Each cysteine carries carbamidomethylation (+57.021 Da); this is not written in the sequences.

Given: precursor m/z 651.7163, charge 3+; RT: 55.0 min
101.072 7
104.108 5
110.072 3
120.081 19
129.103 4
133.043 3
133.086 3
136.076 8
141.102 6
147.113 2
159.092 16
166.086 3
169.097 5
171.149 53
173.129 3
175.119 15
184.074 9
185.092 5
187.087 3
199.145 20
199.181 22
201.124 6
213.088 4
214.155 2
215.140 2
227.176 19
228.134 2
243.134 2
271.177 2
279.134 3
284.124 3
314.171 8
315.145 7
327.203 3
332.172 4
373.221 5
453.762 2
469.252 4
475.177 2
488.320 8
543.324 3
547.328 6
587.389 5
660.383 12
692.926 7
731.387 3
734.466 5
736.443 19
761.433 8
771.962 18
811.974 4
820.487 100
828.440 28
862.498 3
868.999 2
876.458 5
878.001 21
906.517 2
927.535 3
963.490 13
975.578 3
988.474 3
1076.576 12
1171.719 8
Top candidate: VVDPASGRPVLQFVSILR
How sure: 0.99
Mods: none
Molecular formula: C89H149N25O24
Intensity explained: 67%
Backbone bonds with an ion: 10 of 17
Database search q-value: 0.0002
Measured neutral mass: 1952.127 Da
Ions assigned:
175.119 y1
488.320 y4
587.389 y5
1171.719 y10
692.926 y12²⁺
736.443 y13²⁺
771.962 y14²⁺
820.487 y15²⁺
547.328 y15³⁺
878.001 y16²⁺
927.535 y17²⁺
199.145 b2
314.171 b3
271.177 y2-NH3
811.974 y15-NH3²⁺
868.999 y16-H2O²⁺
171.149 a2
141.102 internal-PA-CO
169.097 internal-PA
173.129 internal-SI-CO
185.092 internal-DP-CO
199.181 internal-IL-CO
201.124 internal-SI
213.088 internal-DP
227.176 internal-IL
284.124 internal-DPA
469.252 internal-PASGR
101.072 imm Q
120.081 imm F

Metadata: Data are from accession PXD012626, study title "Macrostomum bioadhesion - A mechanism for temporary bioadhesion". Sample source (organism): Macrostomum lignano. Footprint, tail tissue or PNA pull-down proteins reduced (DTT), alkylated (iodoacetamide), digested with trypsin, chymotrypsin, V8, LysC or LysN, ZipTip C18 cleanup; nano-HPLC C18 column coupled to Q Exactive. Proteolytic enzyme: trypsin. For these measurements the instrument was Q Exactive and fragmentation was done by HCD.